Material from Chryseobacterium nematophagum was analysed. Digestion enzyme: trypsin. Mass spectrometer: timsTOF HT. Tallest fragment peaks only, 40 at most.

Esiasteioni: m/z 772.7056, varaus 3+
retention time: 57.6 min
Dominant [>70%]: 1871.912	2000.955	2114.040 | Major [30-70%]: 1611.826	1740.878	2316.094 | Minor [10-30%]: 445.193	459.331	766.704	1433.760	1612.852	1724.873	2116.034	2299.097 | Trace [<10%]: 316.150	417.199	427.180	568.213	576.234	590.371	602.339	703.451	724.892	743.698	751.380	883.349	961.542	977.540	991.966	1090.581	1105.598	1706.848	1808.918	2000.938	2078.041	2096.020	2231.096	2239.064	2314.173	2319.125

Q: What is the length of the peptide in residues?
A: Residues: 19.

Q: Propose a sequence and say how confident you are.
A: SDLEM[Oxidation]QYETLQ[Deamidated]EELMALKK, 99%

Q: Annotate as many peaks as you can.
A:
459.331,y4
590.371,y5
703.451,y6
961.542,y8
1090.581,y9
602.339,y10²⁺
1433.760,y12
1724.873,y14
1871.912,y15
2000.955,y16
2114.040,y17
743.698,y18³⁺
316.150,b3
445.193,b4
883.349,b7
1706.848,y14-H2O
991.966,y16-H2O²⁺
2096.020,y17-H2O
427.180,b4-H2O
417.199,a4
766.704,precursor-H2O³⁺
2316.094,precursor